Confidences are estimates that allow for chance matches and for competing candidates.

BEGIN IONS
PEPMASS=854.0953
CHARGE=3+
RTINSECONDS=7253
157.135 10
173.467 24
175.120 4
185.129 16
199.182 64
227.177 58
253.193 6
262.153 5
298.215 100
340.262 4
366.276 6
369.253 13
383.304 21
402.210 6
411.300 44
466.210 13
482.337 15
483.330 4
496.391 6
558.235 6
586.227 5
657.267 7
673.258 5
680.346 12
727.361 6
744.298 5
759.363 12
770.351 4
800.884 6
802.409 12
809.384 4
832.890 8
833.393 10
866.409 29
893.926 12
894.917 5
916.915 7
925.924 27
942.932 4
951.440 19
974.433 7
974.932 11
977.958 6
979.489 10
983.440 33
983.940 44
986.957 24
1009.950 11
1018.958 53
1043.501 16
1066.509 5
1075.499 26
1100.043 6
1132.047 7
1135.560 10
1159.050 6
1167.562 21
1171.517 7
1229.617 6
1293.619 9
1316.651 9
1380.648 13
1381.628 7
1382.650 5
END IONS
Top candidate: LIALLAN(+0.98)GEFHSGEQLGETLGM(+15.99)SR [high]
Formula: C110H178N30O38S | Calculated mass: 2559.2639 Da | Mass error: +0.1 ppm | Bond coverage: 17 of 23 | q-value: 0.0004 | Protein match: Bifunctional ligase/repressor BirA (birA, P06709) | Location: 10-33 | Measured neutral mass: 2559.264 Da | Stretches of unproven order: G8-E9, G13-Q15, T19-L20, G21-M22
Identified fragments:
internal IA-CO	157.135
y1	175.120
internal IA	185.129
a2	199.182
b2	227.177
y2	262.153
b3	298.215
internal ALLA	369.253
a4	383.304
y4-CH4SO	402.210
b4	411.300
y4	466.210
y6	680.346
y14-CH4SO^2+	727.361
y14^2+	759.363
y8-CH4SO	802.409
y7	809.384
y15^2+	832.890
y15^2+ isotope	833.393
y8	866.409
y17-CH4SO^2+	893.926
y17-H2O^2+	916.915
y17^2+	925.924
y18-CH4SO^2+	951.440
y18-H2O^2+	974.433
y18-NH3^2+	974.932
y9	979.489
y18^2+	983.440
y18^2+ isotope	983.940
y19-CH4SO^2+	986.957
y19-H2O^2+	1009.950
y19^2+	1018.958
y20-CH4SO^2+	1043.501
y20^2+	1075.499
y21-CH4SO^2+	1100.043
y21^2+	1132.047
y22-CH4SO^2+	1135.560
y22-NH3^2+	1159.050
y22^2+	1167.562
y12-CH4SO	1229.617
y12	1293.619
y13-CH4SO	1316.651
y13	1380.648

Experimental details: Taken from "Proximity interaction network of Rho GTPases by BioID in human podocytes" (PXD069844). The sample derives from Homo sapiens. Sample details: material: immortalized podocytes, streptavidin pulldown; treatment: BioID bait Rac1; genotype: wild type. The enzyme used for digestion was trypsin. The measurements were made on Orbitrap Fusion.